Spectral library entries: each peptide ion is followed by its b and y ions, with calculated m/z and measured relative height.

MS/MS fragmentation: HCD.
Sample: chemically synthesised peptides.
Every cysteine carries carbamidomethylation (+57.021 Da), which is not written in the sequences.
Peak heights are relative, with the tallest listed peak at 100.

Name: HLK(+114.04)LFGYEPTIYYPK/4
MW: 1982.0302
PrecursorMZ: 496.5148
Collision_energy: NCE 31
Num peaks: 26
147.113 13 y(1)
244.166 100 y(2)
247.148 2 b(3)^2+
251.150 14 b(2)
285.650 7 y(4)^2+
303.690 5 b(4)^2+
342.192 5 y(5)^2+
377.224 10 b(5)^2+
405.735 3 b(6)^2+
407.229 30 y(3)
441.242 14 y(7)^2+
487.266 13 b(7)^2+
493.288 7 b(3)
551.788 19 b(8)^2+
570.292 68 y(4)
600.314 10 b(9)^2+
606.372 9 b(4)
650.838 12 b(10)^2+
683.376 32 y(5)
707.380 3 b(11)^2+
753.441 8 b(5)
784.424 9 y(6)
810.462 6 b(6)
881.477 12 y(7)
973.525 10 b(7)
1102.568 22 b(8)

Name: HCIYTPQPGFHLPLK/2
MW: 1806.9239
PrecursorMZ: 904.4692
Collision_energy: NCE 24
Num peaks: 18
298.097 90 b(2)
357.250 90 y(3)
411.181 50 b(3)
470.334 10 y(4)
574.244 40 b(4)
669.806 20 b(11)^2+
675.292 50 b(5)
726.348 20 b(12)^2+
831.417 30 b(14)^2+
835.940 40 y(14)^2+
900.403 30 b(7)
908.535 40 y(8)
1133.647 100 y(10)
1234.694 30 y(11)
1338.605 10 b(11)
1397.758 40 y(12)
1451.689 40 b(12)
1510.842 40 y(13)

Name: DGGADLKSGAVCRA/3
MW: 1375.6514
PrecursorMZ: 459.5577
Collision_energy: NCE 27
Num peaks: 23
173.056 31 b(2)
230.077 32 b(3)
246.156 2 y(2)
253.131 8 y(4)^2+
288.650 2 y(5)^2+
301.114 8 b(4)
360.677 2 y(7)^2+
406.187 37 y(3)
416.141 5 b(5)
424.724 27 y(8)^2+
481.266 44 y(9)^2+
505.255 27 y(4)
529.225 3 b(6)
538.779 87 y(10)^2+
574.298 54 y(11)^2+
576.292 8 y(5)
602.809 100 y(12)^2+
631.320 27 y(13)^2+
633.314 17 y(6)
720.346 49 y(7)
801.374 3 b(9)
848.441 7 y(8)
872.411 5 b(10)

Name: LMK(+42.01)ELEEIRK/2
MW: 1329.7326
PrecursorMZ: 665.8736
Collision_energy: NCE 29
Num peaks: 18
147.113 7 y(1)
245.132 12 b(2)
303.214 14 y(2)
415.237 36 b(3)
416.298 16 y(3)
543.811 100 y(8)^2+
545.341 19 y(4)
592.821 9 b(9)^2+
609.332 74 y(9)^2+
657.364 15 b(5)
674.383 39 y(5)
786.407 2 b(6)
787.467 48 y(6)
915.449 2 b(7)
916.510 70 y(7)
1086.615 77 y(8)
1184.634 3 b(9)
1217.656 6 y(9)

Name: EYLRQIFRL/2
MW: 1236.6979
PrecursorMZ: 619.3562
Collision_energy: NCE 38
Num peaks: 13
132.102 21 y(1)
288.203 18 y(2)
293.113 80 b(2)
416.761 15 y(6)^2+
435.271 50 y(3)
548.355 35 y(4)
553.809 100 b(8)^2+
554.835 47 y(8)^2+
562.298 32 b(4)
676.414 85 y(5)
690.357 59 b(5)
803.441 55 b(6)
950.509 45 b(7)

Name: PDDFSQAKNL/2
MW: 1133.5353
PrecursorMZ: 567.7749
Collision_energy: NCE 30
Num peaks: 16
132.102 100 y(1)
213.087 55 b(2)
246.145 53 y(2)
328.114 95 b(3)
374.240 36 y(3)
445.277 29 y(4)
475.182 31 b(4)
502.228 58 b(9)^2+
573.336 30 y(5)
660.367 71 y(6)
690.273 20 b(6)
761.310 40 b(7)
807.436 20 y(7)
889.405 44 b(8)
922.463 41 y(8)
1037.490 52 y(9)

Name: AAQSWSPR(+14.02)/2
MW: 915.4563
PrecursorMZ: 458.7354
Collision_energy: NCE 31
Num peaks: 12
143.081 22 b(2)
189.135 26 y(1)
271.140 8 b(3)
280.153 1 y(4)^2+
286.187 25 y(2)
323.669 2 y(5)^2+
358.172 4 b(4)
373.219 41 y(3)
559.299 50 y(4)
646.331 100 y(5)
774.389 25 y(6)
845.426 5 y(7)

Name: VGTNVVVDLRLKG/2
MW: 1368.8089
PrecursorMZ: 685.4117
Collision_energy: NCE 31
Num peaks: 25
157.097 8 b(2)
204.134 6 y(2)
258.145 8 b(3)
317.218 3 y(3)
372.188 32 b(4)
450.287 3 y(8)^2+
471.256 39 b(5)
473.319 8 y(4)
499.821 3 y(9)^2+
556.843 6 y(10)^2+
570.325 13 b(6)
586.404 46 y(5)
607.367 11 y(11)^2+
635.878 13 y(12)^2+
647.896 3 b(12)^2+
669.393 3 b(7)
701.430 30 y(6)
784.420 4 b(8)
800.499 67 y(7)
899.567 100 y(8)
998.636 20 y(9)
1053.605 3 b(10)
1112.679 8 y(10)
1166.689 3 b(11)
1270.748 2 y(12)

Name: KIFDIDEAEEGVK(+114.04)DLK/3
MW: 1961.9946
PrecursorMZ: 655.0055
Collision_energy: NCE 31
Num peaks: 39
147.113 26 y(1)
242.186 13 b(2)
260.197 62 y(2)
309.184 1 y(4)^2+
358.719 6 y(5)^2+
366.700 4 b(6)^2+
375.224 24 y(3)
387.229 9 y(6)^2+
389.255 9 b(3)
431.221 6 b(7)^2+
451.751 5 y(7)^2+
466.740 4 b(8)^2+
504.282 16 b(4)
516.272 4 y(8)^2+
531.261 2 b(9)^2+
551.791 4 y(9)^2+
595.782 2 b(10)^2+
616.312 2 y(10)^2+
617.366 84 b(5)
624.293 2 b(11)^2+
673.825 3 y(11)^2+
716.430 22 y(5)
730.367 3 y(12)^2+
732.393 40 b(6)
773.452 100 y(6)
787.881 3 y(13)^2+
852.410 9 b(14)^2+
861.435 62 b(7)
902.494 62 y(7)
908.952 2 b(15)^2+
917.957 2 y(15)^2+
932.472 45 b(8)
1031.537 28 y(8)
1061.515 30 b(9)
1102.574 11 y(9)
1190.558 4 b(10)
1231.616 3 y(10)
1247.579 8 b(11)
1346.643 9 y(11)

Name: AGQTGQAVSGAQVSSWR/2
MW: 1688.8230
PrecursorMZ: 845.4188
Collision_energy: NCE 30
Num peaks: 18
129.066 3 b(2)
175.119 13 y(1)
257.124 16 b(3)
358.172 21 b(4)
415.194 10 b(5)
448.230 5 y(3)
535.262 26 y(4)
543.252 5 b(6)
614.289 6 b(7)
634.331 5 y(5)
762.389 10 y(6)
890.448 36 y(8)
977.480 100 y(9)
1076.548 47 y(10)
1147.585 36 y(11)
1275.644 11 y(12)
1332.666 30 y(13)
1433.713 11 y(14)

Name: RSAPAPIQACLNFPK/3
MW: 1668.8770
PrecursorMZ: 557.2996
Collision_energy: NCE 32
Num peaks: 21
147.113 2 y(1)
206.619 1 b(4)^2+
244.166 12 y(2)
290.664 22 b(6)^2+
315.178 4 b(3)
347.206 2 b(7)^2+
389.699 2 y(6)^2+
391.234 5 y(3)
411.235 2 b(8)^2+
446.754 2 b(9)^2+
483.267 100 b(5)
505.277 6 y(4)
594.316 2 y(10)^2+
618.361 6 y(5)
693.404 17 b(7)
778.392 11 y(6)
821.463 4 b(8)
849.429 18 y(7)
892.500 2 b(9)
977.487 13 y(8)
1090.571 2 y(9)

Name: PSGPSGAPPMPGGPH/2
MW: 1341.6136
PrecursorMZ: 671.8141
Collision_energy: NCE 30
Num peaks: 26
156.077 3 y(1)
185.092 13 b(2)
242.114 17 b(3)
253.130 6 y(2)
310.151 3 y(3)
339.166 5 b(4)
395.189 9 y(8)^2+
426.198 5 b(5)
464.225 41 y(5)
483.220 2 b(6)
551.261 49 y(12)^2+
554.257 27 b(7)
579.772 8 y(13)^2+
595.266 6 y(6)
623.288 5 y(14)^2+
651.310 3 b(8)
692.318 8 y(7)
789.371 100 y(8)
860.408 7 y(9)
879.403 8 b(10)
917.430 8 y(10)
1004.462 9 y(11)
1090.499 3 b(13)
1101.515 9 y(12)
1158.536 7 y(13)
1245.568 7 y(14)

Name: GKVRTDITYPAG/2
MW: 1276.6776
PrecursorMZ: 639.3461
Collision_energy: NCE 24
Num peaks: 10
244.129 100 y(3)
407.193 10 y(4)
436.253 1 b(8)^2+
517.785 16 b(9)^2+
566.311 14 b(10)^2+
601.830 18 b(11)^2+
657.368 2 b(6)
770.452 4 b(7)
871.500 7 b(8)
1034.563 61 b(9)

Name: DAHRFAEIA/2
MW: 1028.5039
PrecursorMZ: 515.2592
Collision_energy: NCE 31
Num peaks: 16
187.071 3 b(2)
203.139 15 y(2)
314.154 4 b(5)^2+
324.130 3 b(3)
349.672 17 b(6)^2+
414.193 100 b(7)^2+
422.227 9 y(7)^2+
457.746 2 y(8)^2+
470.735 17 b(8)^2+
480.231 6 b(4)
627.300 3 b(5)
698.337 10 b(6)
706.388 6 y(6)
827.379 80 b(7)
843.447 5 y(7)
940.464 3 b(8)